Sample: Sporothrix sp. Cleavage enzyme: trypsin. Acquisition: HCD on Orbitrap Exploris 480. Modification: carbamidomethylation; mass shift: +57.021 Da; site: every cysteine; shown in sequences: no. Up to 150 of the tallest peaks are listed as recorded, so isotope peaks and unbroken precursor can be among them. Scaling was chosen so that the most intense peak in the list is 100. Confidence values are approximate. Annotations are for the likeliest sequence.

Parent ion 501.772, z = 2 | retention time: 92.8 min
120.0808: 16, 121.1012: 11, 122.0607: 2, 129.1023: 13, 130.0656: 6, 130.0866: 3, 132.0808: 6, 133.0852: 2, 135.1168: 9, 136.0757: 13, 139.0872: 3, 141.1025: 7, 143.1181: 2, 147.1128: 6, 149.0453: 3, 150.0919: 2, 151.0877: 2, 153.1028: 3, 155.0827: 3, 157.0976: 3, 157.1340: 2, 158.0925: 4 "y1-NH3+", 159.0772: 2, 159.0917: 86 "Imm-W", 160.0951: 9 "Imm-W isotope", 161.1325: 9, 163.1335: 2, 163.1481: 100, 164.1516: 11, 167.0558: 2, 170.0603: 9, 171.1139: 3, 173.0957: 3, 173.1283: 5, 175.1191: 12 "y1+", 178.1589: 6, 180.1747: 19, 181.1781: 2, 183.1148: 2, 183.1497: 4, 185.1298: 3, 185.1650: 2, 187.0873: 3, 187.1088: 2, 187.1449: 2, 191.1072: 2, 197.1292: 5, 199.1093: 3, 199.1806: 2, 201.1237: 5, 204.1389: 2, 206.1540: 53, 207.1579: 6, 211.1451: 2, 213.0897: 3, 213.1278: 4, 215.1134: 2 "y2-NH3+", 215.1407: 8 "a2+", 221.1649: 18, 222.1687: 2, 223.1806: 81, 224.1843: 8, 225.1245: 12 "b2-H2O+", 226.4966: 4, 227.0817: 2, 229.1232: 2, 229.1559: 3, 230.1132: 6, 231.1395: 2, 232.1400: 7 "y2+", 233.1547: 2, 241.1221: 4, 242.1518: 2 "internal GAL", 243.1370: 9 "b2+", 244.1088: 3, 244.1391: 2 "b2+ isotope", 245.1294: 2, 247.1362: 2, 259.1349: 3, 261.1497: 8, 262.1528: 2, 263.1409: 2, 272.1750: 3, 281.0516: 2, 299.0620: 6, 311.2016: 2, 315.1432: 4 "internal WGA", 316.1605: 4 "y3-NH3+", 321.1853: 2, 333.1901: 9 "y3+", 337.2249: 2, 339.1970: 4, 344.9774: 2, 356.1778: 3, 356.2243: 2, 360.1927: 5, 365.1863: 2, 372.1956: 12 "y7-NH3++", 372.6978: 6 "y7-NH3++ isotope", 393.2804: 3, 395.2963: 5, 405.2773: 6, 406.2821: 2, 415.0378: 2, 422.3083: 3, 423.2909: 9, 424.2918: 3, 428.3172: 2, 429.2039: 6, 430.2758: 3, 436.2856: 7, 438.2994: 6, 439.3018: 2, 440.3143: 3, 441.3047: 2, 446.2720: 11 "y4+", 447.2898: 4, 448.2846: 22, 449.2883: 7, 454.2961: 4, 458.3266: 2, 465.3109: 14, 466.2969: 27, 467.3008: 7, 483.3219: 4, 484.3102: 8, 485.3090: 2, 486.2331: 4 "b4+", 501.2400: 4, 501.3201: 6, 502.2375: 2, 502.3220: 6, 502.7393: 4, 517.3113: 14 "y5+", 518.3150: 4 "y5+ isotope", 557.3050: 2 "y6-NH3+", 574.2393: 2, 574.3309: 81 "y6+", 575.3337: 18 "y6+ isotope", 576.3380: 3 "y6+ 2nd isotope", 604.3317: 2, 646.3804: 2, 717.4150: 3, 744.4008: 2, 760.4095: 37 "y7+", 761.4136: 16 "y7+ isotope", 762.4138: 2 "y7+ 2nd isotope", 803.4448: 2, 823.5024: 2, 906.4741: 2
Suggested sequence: (+42.01)-SIWGALTGR
Assignment confidence: 0.99
Mods: acetylation on the N-terminus; Elemental formula: C45H71N13O13; Theoretical neutral mass: 1001.5294 Da; Backbone bonds with an ion: 7 of 8